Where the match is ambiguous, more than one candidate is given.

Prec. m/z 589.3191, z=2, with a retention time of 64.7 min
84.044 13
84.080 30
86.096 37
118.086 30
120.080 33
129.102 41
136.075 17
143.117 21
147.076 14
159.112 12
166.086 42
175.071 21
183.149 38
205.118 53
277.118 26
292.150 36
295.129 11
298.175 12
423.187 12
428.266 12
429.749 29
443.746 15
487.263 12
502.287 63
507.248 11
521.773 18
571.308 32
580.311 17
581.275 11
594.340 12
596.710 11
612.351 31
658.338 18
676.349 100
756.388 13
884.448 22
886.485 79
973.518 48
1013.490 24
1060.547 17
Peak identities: 118.086 (y1); 205.118 (y2); 292.150 (y3); 502.287 (y5); 428.266 (b3); 676.349 (b5); 886.485 (b7); 443.746 (b7++); 973.518 (b8); 487.263 (b8++); 1060.547 (b9); 612.351 (b5-CH4SO); 658.338 (b5-H2O); 521.773 (b9-H2O++); 580.311 (prec-H2O++); 147.076 (internal SS-CO); 175.071 (internal SS); 298.175 (internal PIS); 84.080 (Imm-K-NH3); 86.096 (Imm-L/I)
Interpretation: KLWTM(ox)PISSV (confident)
Elemental formula: C54H88N12O15S | Theoretical neutral mass: 1176.6213 Da | From protein: Protein polybromo-1 (PBRM1, Q86U86) | Residues: 1074-1083 | Taxon: Homo sapiens | Observed mass: 1176.624 Da
Likely also present: AVEQNTLQEF (2+), giving 166.086 (y1); 295.129 (y2); 423.187 (y3); 756.388 (b7); 884.448 (b8); 1013.490 (b9)

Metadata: Species of origin: Homo sapiens. Conditions of this sample: run type: fraction series; strain: SK-N-MC expressing HLA-A*02:01; material: cells; health: Ewing sarcoma; treatment: interferon gamma; dose: 100 IU/mL; time: 24 h; extract: HLA class I peptides (bb7.2 immunoprecipitation); fraction: 8. Which protease was used? None; the peptides were measured undigested. MS instrument: Orbitrap Fusion | fragmentation: HCD.